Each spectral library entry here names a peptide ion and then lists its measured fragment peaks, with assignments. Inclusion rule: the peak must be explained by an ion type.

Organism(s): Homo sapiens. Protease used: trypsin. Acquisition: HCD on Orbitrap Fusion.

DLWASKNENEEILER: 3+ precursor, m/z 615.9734
159.078  5 (int(AS)), 159.092  100 (W immonium), 175.119  29 (y1+), 201.124  82 (a2+), 216.135  11 (int(SK)), 229.119  16 (b2+), 244.093  3 (int(NE)), 304.162  13 (y2+)
415.197  4 (b3+), 417.247  22 (y3+), 507.243  7 (y8-H2O++), 530.330  20 (y4+), 637.323  4 (y10++), 659.375  17 (y5+), 680.842  3 (y11++), 716.355  7 (y12++)
788.415  10 (y6+), 800.892  7 (y13-NH3++), 809.397  4 (y13++), 902.451  8 (y7+), 903.459  8 (y7+ iso1), 1031.514  13 (y8+), 1128.535  4 (y9-NH3+), 1145.552  24 (y9+)
Estimated confidence: 99%

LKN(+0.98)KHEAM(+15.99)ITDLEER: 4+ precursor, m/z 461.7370
158.093  16 (y1-NH3+), 175.119  63 (y1+), 187.145  5 (int(IT-CO)), 201.124  18 (int(DL-CO)), 215.140  8 (int(IT)), 217.082  7 (int(TD)), 225.160  7 (b2-NH3+), 229.119  7 (int(DL))
242.187  20 (b2+), 244.130  12 (int(KN(+0.98))), 267.108  6 (int(HE)), 286.151  10 (y2-H2O+), 287.135  10 (y2-NH3+), 304.163  93 (y2+), 357.215  10 (b3+), 411.728  6 (b7++)
415.195  21 (y3-H2O+), 433.205  100 (y3+), 485.247  27 (b8++), 528.283  7 (y4-H2O+), 541.789  12 (b9++), 546.290  64 (y4+), 640.823  5 (b11-H2O++), 643.306  14 (y5-H2O+)
644.293  8 (y5-NH3+), 649.827  13 (b11++), 661.317  99 (y5+), 762.361  14 (y6+)
Estimated confidence: 90%